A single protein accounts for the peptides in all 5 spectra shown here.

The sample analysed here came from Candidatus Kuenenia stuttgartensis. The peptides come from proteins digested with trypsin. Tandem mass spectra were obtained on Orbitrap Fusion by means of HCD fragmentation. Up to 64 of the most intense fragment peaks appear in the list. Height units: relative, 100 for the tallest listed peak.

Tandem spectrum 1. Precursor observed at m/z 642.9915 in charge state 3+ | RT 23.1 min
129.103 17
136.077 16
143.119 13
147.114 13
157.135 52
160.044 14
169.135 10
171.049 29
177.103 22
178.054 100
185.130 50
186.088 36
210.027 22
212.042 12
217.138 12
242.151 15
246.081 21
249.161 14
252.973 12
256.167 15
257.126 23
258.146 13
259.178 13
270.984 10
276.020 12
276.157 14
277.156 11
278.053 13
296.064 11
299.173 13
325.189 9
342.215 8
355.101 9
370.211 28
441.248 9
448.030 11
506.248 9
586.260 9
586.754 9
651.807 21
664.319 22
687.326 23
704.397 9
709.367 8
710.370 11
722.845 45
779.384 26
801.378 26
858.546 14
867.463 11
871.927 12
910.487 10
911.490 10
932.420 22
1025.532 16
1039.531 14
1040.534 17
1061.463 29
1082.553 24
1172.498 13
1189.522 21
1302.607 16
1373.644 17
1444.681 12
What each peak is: y1-H2O at 129.103, y1 at 147.114, a2 at 157.135, b2 at 185.130, int GQ at 186.088, b3 at 242.151, int IAA at 256.167, int AGQ at 257.126, y2-H2O at 258.146, y2 at 276.157, int GQI at 299.173, a4 at 342.215, b4 at 370.211, y4 at 506.248, y10-H2O++ at 586.260, y10-NH3++ at 586.754, y11++ at 651.807, y6 at 664.319, y12++ at 687.326, y13++ at 722.845, y14++ at 779.384, y7 at 801.378, y16++ at 871.927, y8 at 932.420, y9 at 1061.463, y10-NH3 at 1172.498, y10 at 1189.522, y11 at 1302.607, y12 at 1373.644, y13 at 1444.681
Leading candidate: LAGQIAALQEMHSATEEK
How sure: 99%

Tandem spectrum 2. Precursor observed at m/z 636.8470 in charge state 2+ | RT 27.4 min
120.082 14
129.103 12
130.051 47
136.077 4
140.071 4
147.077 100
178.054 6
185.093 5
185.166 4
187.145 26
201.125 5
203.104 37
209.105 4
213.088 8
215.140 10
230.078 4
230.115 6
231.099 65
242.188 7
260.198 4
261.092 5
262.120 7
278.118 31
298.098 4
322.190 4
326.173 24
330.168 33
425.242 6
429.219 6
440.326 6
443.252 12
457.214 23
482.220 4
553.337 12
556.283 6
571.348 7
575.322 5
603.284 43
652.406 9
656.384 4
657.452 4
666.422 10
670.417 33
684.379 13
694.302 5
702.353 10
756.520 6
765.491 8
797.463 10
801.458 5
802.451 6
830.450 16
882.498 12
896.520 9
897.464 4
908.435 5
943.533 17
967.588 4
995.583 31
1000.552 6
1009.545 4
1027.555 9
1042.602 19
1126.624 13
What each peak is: y1-NH3 at 130.051, y1 at 147.077, a2 at 203.104, b2-H2O at 213.088, b2 at 231.099, int LK at 242.188, y2-NH3 at 261.092, y2 at 278.118, int PDL at 326.173, b3 at 330.168, b4-H2O at 425.242, int VLKV at 440.326, b4 at 443.252, int PDLM at 457.214, b5-H2O at 553.337, b5 at 571.348, y5 at 603.284, b6-H2O at 652.406, b6 at 670.417, y6 at 702.353, y7 at 830.450, b8 at 882.498, y8 at 943.533, a9 at 967.588, b9 at 995.583, y9 at 1042.602, b10 at 1126.624
Leading candidate: TEVLKVPDLMQ
How sure: 99%

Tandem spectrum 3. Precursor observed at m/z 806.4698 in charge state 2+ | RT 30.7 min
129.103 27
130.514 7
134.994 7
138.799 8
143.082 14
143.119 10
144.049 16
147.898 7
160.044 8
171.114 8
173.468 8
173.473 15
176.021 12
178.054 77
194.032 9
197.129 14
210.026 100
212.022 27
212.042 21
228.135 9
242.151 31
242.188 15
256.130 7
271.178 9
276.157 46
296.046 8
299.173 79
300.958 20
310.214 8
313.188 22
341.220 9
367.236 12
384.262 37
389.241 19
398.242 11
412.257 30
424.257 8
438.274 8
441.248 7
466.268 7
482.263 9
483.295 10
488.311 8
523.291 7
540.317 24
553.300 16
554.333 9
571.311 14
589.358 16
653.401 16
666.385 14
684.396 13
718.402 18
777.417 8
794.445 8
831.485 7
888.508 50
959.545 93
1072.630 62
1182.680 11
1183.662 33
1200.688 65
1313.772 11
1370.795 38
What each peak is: b2 at 143.082, int AV-CO at 143.119, int AV at 171.114, int AVG at 228.135, b3 at 242.151, int IK at 242.188, a4 at 271.178, y2 at 276.157, b4 at 299.173, int QIA at 313.188, int AVGI at 341.220, a5 at 384.262, y3 at 389.241, int VGIQ at 398.242, b5 at 412.257, y4 at 488.311, b6-NH3 at 523.291, b6 at 540.317, y5 at 589.358, b7 at 653.401, y6 at 718.402, y7 at 831.485, y8 at 888.508, y9 at 959.545, y10 at 1072.630, y11-H2O at 1182.680, y11-NH3 at 1183.662, y11 at 1200.688, y12 at 1313.772, y13 at 1370.795
Leading candidate: AAVGIQIAGLETVIKE
How sure: 99%

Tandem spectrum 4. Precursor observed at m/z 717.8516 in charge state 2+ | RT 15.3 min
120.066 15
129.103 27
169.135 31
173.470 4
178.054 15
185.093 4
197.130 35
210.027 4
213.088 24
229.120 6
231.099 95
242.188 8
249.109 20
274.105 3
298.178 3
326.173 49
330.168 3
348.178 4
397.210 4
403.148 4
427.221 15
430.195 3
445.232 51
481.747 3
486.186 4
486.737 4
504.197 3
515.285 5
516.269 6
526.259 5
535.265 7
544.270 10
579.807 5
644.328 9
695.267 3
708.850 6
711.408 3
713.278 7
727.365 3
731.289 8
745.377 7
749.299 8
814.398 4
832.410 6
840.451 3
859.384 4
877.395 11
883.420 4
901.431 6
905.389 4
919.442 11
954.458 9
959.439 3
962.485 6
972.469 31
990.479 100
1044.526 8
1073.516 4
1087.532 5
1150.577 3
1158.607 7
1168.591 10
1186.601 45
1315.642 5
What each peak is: y1 at 120.066, int PV-CO at 169.135, int PV at 197.130, int VE at 229.120, y2-H2O at 231.099, b2 at 242.188, y2 at 249.109, int SGE at 274.105, int PVE at 326.173, y3-H2O at 330.168, y3 at 348.178, int APVE at 397.210, int SGEE at 403.148, y4-H2O at 427.221, y4 at 445.232, b10-H2O++ at 486.737, b5 at 515.285, y5 at 516.269, b11-H2O++ at 535.265, b11++ at 544.270, b6 at 644.328, p-H2O++ at 708.850, b7-H2O at 727.365, b7 at 745.377, b8-H2O at 814.398, b8 at 832.410, b9-H2O at 901.431, b9 at 919.442, a10 at 962.485, b10-H2O at 972.469, b10 at 990.479, b11 at 1087.532, a12 at 1158.607, b12-H2O at 1168.591, b12 at 1186.601, b13 at 1315.642
Leading candidate: LKSGEETSSAPVET
How sure: 99%

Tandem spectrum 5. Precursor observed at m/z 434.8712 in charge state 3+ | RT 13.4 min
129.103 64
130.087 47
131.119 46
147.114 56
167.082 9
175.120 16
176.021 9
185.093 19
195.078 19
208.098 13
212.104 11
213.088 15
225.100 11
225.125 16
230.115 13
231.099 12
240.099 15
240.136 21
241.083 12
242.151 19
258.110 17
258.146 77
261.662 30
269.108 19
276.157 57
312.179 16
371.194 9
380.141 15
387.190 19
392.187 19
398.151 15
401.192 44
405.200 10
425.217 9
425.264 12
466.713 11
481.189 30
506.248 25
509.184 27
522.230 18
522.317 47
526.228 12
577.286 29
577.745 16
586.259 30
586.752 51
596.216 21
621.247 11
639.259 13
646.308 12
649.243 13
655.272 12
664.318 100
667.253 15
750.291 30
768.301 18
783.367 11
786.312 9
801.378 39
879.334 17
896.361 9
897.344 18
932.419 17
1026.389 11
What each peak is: y1-H2O at 129.103, y1-NH3 at 130.087, y1 at 147.114, int TE-H2O at 213.088, int HS at 225.100, b2-NH3 at 225.125, int QE-CO at 230.115, int TE at 231.099, int QE-H2O at 240.099, b2 at 242.151, int QE at 258.110, y2-H2O at 258.146, int MH at 269.108, y2 at 276.157, b3 at 371.194, int EMH-H2O at 380.141, y3-H2O at 387.190, y7-H2O++ at 392.187, int EMH at 398.151, y7++ at 401.192, y3 at 405.200, y8++ at 466.713, y4 at 506.248, y9-H2O++ at 522.230, y5 at 577.286, y10-H2O++ at 586.259, y10-NH3++ at 586.752, y6-H2O at 646.308, y6 at 664.318, y7-H2O at 783.367, y7 at 801.378, y8 at 932.419
Leading candidate: LQEMHSATEEK
How sure: 99%

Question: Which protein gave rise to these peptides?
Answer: Exonuclease SbcC (KsCSTR_07100, Q1PZM2, Kuenenia stuttgartiensis).

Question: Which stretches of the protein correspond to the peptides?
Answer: TEVLKVPDLMQ (52-62), AAVGIQIAGLETVIKE (107-122), LAGQIAALQEMHSATEEK (137-154), LQEMHSATEEK (144-154), LKSGEETSSAPVET (204-217).

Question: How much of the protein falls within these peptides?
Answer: 59 of 269 residues; coverage 22%.